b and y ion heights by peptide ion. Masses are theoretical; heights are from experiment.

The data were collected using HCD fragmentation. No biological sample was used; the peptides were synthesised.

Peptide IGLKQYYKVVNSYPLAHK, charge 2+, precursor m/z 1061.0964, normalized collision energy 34
1. pic 147.113 / 12 (y1)
2. pic 284.172 / 58 (y2)
3. pic 355.209 / 39 (y3)
4. pic 540.350 / 44 (b5)
5. pic 565.346 / 100 (y5)
6. pic 703.414 / 24 (b6)
7. pic 866.477 / 21 (b7)
8. pic 919.502 / 13 (y15++)
9. pic 919.514 / 13 (b16++)
10. pic 929.484 / 24 (y8)
11. pic 1028.552 / 28 (y9)
12. pic 1093.641 / 23 (b9)
13. pic 1127.621 / 24 (y10)
14. pic 1255.716 / 17 (y11)
15. pic 1581.842 / 20 (y13)

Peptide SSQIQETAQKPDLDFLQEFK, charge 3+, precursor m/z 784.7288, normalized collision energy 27
1. pic 147.113 / 20 (y1)
2. pic 294.181 / 34 (y2)
3. pic 303.130 / 7 (b3)
4. pic 416.214 / 20 (b4)
5. pic 423.224 / 15 (y3)
6. pic 544.273 / 20 (b5)
7. pic 551.280 / 17 (b10++)
8. pic 551.282 / 17 (y4)
9. pic 626.316 / 46 (y10++)
10. pic 657.320 / 9 (b12++)
11. pic 664.366 / 14 (y5)
12. pic 673.315 / 9 (b6)
13. pic 690.364 / 47 (y11++)
14. pic 754.393 / 20 (y12++)
15. pic 774.363 / 8 (b7)
16. pic 789.912 / 38 (y13++)
17. pic 811.435 / 23 (y6)
18. pic 840.436 / 92 (y14++)
19. pic 904.957 / 100 (y15++)
20. pic 926.462 / 22 (y7)
21. pic 968.986 / 92 (y16++)
22. pic 973.458 / 9 (b9)
23. pic 1039.546 / 18 (y8)
24. pic 1101.553 / 11 (b10)
25. pic 1251.626 / 99 (y10)
26. pic 1379.721 / 11 (y11)

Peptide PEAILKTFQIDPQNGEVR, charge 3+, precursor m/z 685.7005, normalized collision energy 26
1. pic 175.119 / 10 (y1)
2. pic 227.103 / 45 (b2)
3. pic 274.187 / 11 (y2)
4. pic 298.140 / 26 (b3)
5. pic 400.206 / 61 (y7++)
6. pic 411.224 / 19 (b4)
7. pic 457.720 / 12 (y8++)
8. pic 514.792 / 13 (b9++)
9. pic 524.308 / 15 (b5)
10. pic 571.334 / 9 (b10++)
11. pic 574.294 / 15 (y5)
12. pic 628.848 / 65 (b11++)
13. pic 702.349 / 9 (y12++)
14. pic 702.353 / 9 (y6)
15. pic 766.397 / 15 (y13++)
16. pic 799.406 / 100 (y7)
17. pic 822.939 / 23 (y14++)
18. pic 879.481 / 16 (y15++)
19. pic 914.433 / 33 (y8)
20. pic 914.999 / 50 (y16++)
21. pic 979.521 / 22 (y17++)
22. pic 1027.517 / 16 (y9)
23. pic 1256.688 / 12 (b11)

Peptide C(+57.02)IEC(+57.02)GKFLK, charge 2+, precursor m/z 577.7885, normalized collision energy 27
1. pic 147.113 / 66 (y1)
2. pic 260.197 / 13 (y2)
3. pic 274.122 / 33 (b2)
4. pic 403.165 / 15 (b3)
5. pic 407.265 / 10 (y3)
6. pic 497.773 / 13 (y8++)
7. pic 592.382 / 19 (y5)
8. pic 752.412 / 34 (y6)
9. pic 881.455 / 100 (y7)
10. pic 895.380 / 11 (b7)
11. pic 1008.464 / 20 (b8)

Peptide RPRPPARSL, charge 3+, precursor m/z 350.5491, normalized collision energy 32
1. pic 132.102 / 9 (y1)
2. pic 205.635 / 42 (b3++)
3. pic 219.134 / 8 (y2)
4. pic 254.161 / 47 (b2)
5. pic 272.166 / 7 (y5++)
6. pic 320.692 / 17 (y6++)
7. pic 338.206 / 15 (b6++)
8. pic 375.235 / 9 (y3)
9. pic 398.743 / 4 (y7++)
10. pic 410.262 / 6 (b3)
11. pic 416.257 / 5 (b7++)
12. pic 446.272 / 26 (y4)
13. pic 447.269 / 85 (y8++)
14. pic 543.325 / 100 (y5)
15. pic 640.378 / 77 (y6)

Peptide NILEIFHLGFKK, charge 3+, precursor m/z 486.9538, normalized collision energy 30
1. pic 147.113 / 10 (y1)
2. pic 228.134 / 17 (b2)
3. pic 275.208 / 3 (y2)
4. pic 341.218 / 3 (b3)
5. pic 365.224 / 3 (y6++)
6. pic 434.240 / 1 (b7++)
7. pic 438.758 / 6 (y7++)
8. pic 479.298 / 7 (y4)
9. pic 495.300 / 15 (y8++)
10. pic 559.821 / 25 (y9++)
11. pic 592.382 / 8 (y5)
12. pic 616.364 / 100 (y10++)
13. pic 672.906 / 5 (y11++)
14. pic 729.441 / 8 (y6)
15. pic 876.509 / 9 (y7)
16. pic 989.593 / 4 (y8)
17. pic 1118.636 / 2 (y9)

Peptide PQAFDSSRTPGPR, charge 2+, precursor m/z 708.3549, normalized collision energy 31
1. pic 175.119 / 20 (y1)
2. pic 226.119 / 54 (b2)
3. pic 272.172 / 4 (y2)
4. pic 297.156 / 32 (b3)
5. pic 329.193 / 2 (y3)
6. pic 426.246 / 34 (y4)
7. pic 429.233 / 100 (y8++)
8. pic 444.224 / 6 (b4)
9. pic 486.746 / 8 (y9++)
10. pic 527.294 / 19 (y5)
11. pic 559.251 / 27 (b5)
12. pic 595.799 / 15 (y11++)
13. pic 621.299 / 2 (b12++)
14. pic 646.283 / 2 (b6)
15. pic 659.829 / 18 (y12++)
16. pic 770.427 / 3 (y7)
17. pic 857.459 / 26 (y8)
18. pic 889.416 / 10 (b8)
19. pic 972.486 / 5 (y9)
20. pic 990.464 / 12 (b9)
21. pic 1119.554 / 3 (y10)
22. pic 1144.538 / 6 (b11)
23. pic 1190.591 / 5 (y11)
24. pic 1241.591 / 7 (b12)

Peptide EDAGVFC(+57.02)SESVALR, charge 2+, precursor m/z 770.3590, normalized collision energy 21
1. pic 175.119 / 9 (y1)
2. pic 245.077 / 4 (b2)
3. pic 288.203 / 7 (y2)
4. pic 316.114 / 6 (b3)
5. pic 359.240 / 18 (y3)
6. pic 373.135 / 11 (b4)
7. pic 458.309 / 4 (y4)
8. pic 472.204 / 40 (b5)
9. pic 534.761 / 8 (y9++)
10. pic 545.341 / 9 (y5)
11. pic 584.295 / 2 (y10++)
12. pic 612.806 / 4 (y11++)
13. pic 619.272 / 11 (b6)
14. pic 648.324 / 16 (y12++)
15. pic 674.383 / 7 (y6)
16. pic 705.838 / 2 (y13++)
17. pic 761.415 / 26 (y7)
18. pic 779.303 / 5 (b7)
19. pic 866.335 / 2 (b8)
20. pic 921.446 / 42 (y8)
21. pic 995.378 / 2 (b9)
22. pic 1068.514 / 100 (y9)
23. pic 1082.410 / 1 (b10)
24. pic 1167.583 / 5 (y10)
25. pic 1181.478 / 2 (b11)
26. pic 1224.604 / 9 (y11)
27. pic 1252.515 / 1 (b12)
28. pic 1295.641 / 2 (y12)
29. pic 1365.599 / 1 (b13)

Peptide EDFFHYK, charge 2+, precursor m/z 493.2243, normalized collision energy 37
1. pic 147.113 / 97 (y1)
2. pic 245.077 / 24 (b2)
3. pic 297.655 / 3 (y4++)
4. pic 310.176 / 100 (y2)
5. pic 371.190 / 7 (y5++)
6. pic 447.235 / 74 (y3)
7. pic 594.303 / 36 (y4)
8. pic 741.372 / 10 (y5)
9. pic 856.399 / 6 (y6)

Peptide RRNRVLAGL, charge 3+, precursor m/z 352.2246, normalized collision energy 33
1. pic 132.102 / 100 (y1)
2. pic 157.108 / 8 (b2++)
3. pic 189.123 / 49 (y2)
4. pic 214.130 / 4 (b3++)
5. pic 260.160 / 5 (y3)
6. pic 292.180 / 27 (b4++)
7. pic 313.210 / 5 (b2)
8. pic 341.715 / 19 (b5++)
9. pic 398.257 / 45 (b6++)
10. pic 433.775 / 30 (b7++)
11. pic 449.783 / 2 (y8++)
12. pic 462.286 / 41 (b8++)
13. pic 628.414 / 2 (y6)
14. pic 682.422 / 1 (b5)
15. pic 742.457 / 3 (y7)

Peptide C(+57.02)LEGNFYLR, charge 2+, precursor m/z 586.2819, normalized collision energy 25
1. pic 175.119 / 6 (y1)
2. pic 274.122 / 33 (b2)
3. pic 288.203 / 5 (y2)
4. pic 403.165 / 16 (b3)
5. pic 449.725 / 1 (y7++)
6. pic 451.266 / 9 (y3)
7. pic 460.186 / 1 (b4)
8. pic 506.267 / 1 (y8++)
9. pic 574.229 / 1 (b5)
10. pic 598.335 / 8 (y4)
11. pic 712.378 / 6 (y5)
12. pic 721.297 / 1 (b6)
13. pic 769.399 / 47 (y6)
14. pic 898.442 / 100 (y7)
15. pic 1011.526 / 7 (y8)